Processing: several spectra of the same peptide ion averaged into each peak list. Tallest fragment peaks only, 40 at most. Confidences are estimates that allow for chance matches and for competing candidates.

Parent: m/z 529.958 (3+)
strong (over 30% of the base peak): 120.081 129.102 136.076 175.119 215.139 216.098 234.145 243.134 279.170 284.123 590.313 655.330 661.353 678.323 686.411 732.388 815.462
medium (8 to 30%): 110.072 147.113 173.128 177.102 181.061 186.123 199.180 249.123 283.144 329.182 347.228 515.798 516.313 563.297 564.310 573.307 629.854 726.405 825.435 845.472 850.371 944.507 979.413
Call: SQLIDK[Carboxymethyl]IAAGADISK, near certain
Mods: carboxymethylation on K6
Calculated mass: 1586.8516 Da
Explained intensity: 30%
Cleavages seen: 9 of 14
Source protein: DNA-binding protein HU-beta (hupB, P0ACF4)
Stretches of unproven order: S1-Q2, I4-K6, G10-D12
Assigned peaks: y1 = 147.113 | y2 = 234.145 | y3 = 347.228 | y6 = 590.313 | y7 = 661.353 | y8 = 732.388 | y9 = 845.472 | b2 = 216.098 | b3 = 329.182 | y1-H2O = 129.102

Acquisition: The sample comes from Escherichia coli. The method of fragmentation was HCD.